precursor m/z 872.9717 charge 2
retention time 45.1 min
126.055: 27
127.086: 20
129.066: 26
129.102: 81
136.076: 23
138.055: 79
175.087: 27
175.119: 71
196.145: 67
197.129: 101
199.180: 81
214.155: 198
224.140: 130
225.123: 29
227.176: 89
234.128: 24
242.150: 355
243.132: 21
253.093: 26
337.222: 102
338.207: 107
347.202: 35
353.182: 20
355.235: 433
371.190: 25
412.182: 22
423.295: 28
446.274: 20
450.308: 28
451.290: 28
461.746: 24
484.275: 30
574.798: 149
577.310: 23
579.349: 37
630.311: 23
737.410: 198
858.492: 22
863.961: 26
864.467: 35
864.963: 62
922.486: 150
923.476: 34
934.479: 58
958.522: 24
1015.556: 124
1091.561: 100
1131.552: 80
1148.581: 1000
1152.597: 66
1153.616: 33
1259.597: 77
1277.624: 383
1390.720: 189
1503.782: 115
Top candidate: QLLIEPEGQPH[Carbamidomethyl]VATR
Posterior probability: 75%
Fragment annotation: 175.119 y1 | 347.202 y3 | 446.274 y4 | 737.410 y6 | 922.486 y8 | 461.746 y8^2+ | 1148.581 y10 | 574.798 y10^2+ | 1277.624 y11 | 1390.720 y12 | 1503.782 y13 | 242.150 b2 | 355.235 b3 | 1131.552 y10-NH3 | 1259.597 y11-H2O | 630.311 y11-H2O^2+ | 224.140 b2-H2O | 225.123 b2-NH3 | 337.222 b3-H2O | 338.207 b3-NH3 | 450.308 b4-H2O | 451.290 b4-NH3 | 579.349 b5-H2O | 214.155 a2 | 863.961 parent-H2O^2+ | 864.467 parent-NH3^2+ | 199.180 internal LL-CO | 227.176 internal LL | 243.132 internal IE | 412.182 internal PEGQ | 864.963 parent-NH3^2+ iso1

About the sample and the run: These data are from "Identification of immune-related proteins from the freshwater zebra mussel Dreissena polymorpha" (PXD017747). The analysed material came from Dreissena polymorpha. The digesting enzyme was trypsin. Instrument of acquisition: Q Exactive HF.